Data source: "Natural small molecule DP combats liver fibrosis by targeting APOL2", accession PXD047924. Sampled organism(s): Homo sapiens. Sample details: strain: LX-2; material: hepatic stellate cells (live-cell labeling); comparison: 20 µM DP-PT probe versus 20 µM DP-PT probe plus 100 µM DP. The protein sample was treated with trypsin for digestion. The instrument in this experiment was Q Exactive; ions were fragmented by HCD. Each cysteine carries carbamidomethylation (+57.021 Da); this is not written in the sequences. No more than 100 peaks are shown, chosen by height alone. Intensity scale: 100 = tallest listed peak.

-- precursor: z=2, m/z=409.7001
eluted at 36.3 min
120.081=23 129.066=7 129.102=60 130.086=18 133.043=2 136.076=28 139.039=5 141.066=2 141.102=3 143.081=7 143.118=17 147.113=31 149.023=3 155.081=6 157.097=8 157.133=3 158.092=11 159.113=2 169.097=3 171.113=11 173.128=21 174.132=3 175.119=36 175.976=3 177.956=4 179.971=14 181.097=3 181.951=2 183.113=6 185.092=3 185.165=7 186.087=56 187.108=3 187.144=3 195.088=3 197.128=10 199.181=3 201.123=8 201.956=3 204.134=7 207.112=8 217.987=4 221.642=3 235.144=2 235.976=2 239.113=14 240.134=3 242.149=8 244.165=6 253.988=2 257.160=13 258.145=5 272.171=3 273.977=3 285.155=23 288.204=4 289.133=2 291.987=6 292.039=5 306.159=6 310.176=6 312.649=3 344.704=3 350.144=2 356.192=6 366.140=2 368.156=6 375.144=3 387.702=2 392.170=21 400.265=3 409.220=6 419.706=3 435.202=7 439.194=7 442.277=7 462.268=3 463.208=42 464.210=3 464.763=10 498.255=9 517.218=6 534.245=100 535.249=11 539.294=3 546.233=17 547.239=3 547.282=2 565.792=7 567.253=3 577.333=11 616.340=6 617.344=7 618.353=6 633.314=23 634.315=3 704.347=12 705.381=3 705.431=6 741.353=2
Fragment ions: 133.043 [imm. C(cam)], 158.092 [a2], 175.119 [y1], 186.087 [b2], 242.149 [internal AVA], 257.160 [a3], 285.155 [b3], 356.192 [b4], 375.144 [y3-NH3], 392.170 [y3], 463.208 [y4], 464.210 [y4 isotope], 517.218 [y5-NH3], 534.245 [y5], 535.249 [y5 isotope], 633.314 [y6], 634.315 [y6 isotope], 704.347 [y7]
Top hit: [Carbamyl]-AAVAAGCR - 85%
PTMs: carbamylation on the N-terminus | Formula: C31H55N13O11S | Monoisotopic mass: 817.3865 Da | Precursor error: -1.0 ppm | Matched intensity: 40% | Bonds covered: 6 of 7 | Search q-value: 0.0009 | Protein match: Cytosol aminopeptidase (LAP3, P28838) | Taxon: Homo sapiens | Observed mass: 817.386 Da